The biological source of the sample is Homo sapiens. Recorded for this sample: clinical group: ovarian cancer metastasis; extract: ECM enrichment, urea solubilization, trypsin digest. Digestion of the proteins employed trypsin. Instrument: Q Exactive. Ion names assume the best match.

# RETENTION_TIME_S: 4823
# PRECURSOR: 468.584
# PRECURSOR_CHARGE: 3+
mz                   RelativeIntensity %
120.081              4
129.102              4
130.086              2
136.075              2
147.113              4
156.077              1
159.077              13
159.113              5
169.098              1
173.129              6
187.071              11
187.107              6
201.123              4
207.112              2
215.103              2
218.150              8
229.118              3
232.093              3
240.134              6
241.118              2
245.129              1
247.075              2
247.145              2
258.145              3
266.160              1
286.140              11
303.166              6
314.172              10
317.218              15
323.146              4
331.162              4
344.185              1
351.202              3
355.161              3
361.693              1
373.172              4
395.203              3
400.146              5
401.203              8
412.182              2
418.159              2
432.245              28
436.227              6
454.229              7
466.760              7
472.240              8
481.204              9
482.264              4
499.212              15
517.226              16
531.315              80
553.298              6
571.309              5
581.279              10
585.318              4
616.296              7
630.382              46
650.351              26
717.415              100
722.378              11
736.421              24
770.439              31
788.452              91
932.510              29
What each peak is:
- 147.113: y1
- 218.150: y2
- 317.218: y3
- 159.113: y3²⁺
- 432.245: y4
- 531.315: y5
- 266.160: y5²⁺
- 630.382: y6
- 717.415: y7
- 788.452: y8
- 187.071: b2
- 286.140: b3
- 373.172: b4
- 517.226: b6
- 616.296: b7
- 129.102: y1-H2O
- 130.086: y1-NH3
- 201.123: y2-NH3
- 770.439: y8-H2O
- 355.161: b4-H2O
- 499.212: b6-H2O
- 159.077: a2
- 258.145: a3
- 169.098: int(VS-H2O)
- 187.107: int(VS)
- 215.103: int(VD)
- 232.093: int(SSG)
- 314.172: int(VVD)
- 331.162: int(VSSG)
- 401.203: int(SVVD)
Best match: DAVSSGVASVVDVAK
Probability: 99%
Other candidates: -
Molecular formula: C59H102N16O23 | Calculated monoisotopic mass: 1402.7304 Da | Bond coverage: 12 of 14 | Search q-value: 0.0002 | Protein match: Perilipin-4 (PLIN4, Q96Q06) | Protein positions: 104-118 | Taxon: Homo sapiens | Neutral mass: 1402.730 Da